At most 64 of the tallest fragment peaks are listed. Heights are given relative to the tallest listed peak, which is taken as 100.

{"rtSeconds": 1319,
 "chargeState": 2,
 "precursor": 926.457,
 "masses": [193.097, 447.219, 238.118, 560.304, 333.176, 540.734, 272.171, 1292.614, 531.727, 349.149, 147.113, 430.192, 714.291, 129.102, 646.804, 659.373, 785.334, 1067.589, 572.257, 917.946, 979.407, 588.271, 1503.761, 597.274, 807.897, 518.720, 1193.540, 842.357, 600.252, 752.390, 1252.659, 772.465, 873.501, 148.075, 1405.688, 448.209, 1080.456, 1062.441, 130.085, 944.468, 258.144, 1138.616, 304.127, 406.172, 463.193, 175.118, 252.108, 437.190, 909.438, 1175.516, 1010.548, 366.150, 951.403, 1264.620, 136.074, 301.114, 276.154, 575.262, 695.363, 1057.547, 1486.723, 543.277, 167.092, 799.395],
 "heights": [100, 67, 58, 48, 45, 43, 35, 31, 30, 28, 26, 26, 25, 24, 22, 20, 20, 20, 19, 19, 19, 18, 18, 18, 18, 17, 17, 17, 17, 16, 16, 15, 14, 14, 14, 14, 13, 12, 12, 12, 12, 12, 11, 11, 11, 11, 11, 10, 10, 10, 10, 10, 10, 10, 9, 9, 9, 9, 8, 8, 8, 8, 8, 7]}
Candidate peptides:
1. [Carbamidomethyl]-YQGGHNAGHTLVINGEK	favoured
Measured neutral mass: 1850.899 Da
Assignments:
129.102,y(1)-H2O
130.085,y(1)-NH3
136.074,immonium Y
147.113,y(1)
193.097,a(1)
252.108,int HN
258.144,y(2)-H2O
276.154,y(2)
301.114,int NGE
333.176,y(3)
349.149,b(2)
366.150,int GGHN
406.172,b(3)
430.192,y(4)-NH3
447.219,y(4)
463.193,b(4)
531.727,b(10)-H2O++
540.734,b(10)++
543.277,y(5)-NH3
560.304,y(5)
572.257,a(5)
588.271,b(11)-H2O++
597.274,b(11)++
600.252,b(5)
646.804,b(12)++
659.373,y(6)
695.363,y(13)++
714.291,b(6)
752.390,y(15)++
772.465,y(7)
785.334,b(7)
807.897,y(16)-NH3++
842.357,b(8)
873.501,y(8)
917.946,parent-NH3++
979.407,b(9)
1010.548,y(9)
1062.441,b(10)-H2O
1067.589,y(10)
1080.456,b(10)
1138.616,y(11)
1175.516,b(11)-H2O
1193.540,b(11)
1252.659,y(12)
1264.620,a(12)
1292.614,b(12)
1405.688,b(13)
1486.723,y(15)-NH3
1503.761,y(15)

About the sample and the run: Organism(s): Escherichia coli. Protease for the digest: trypsin. Instrument = Q Exactive; fragmentation = HCD.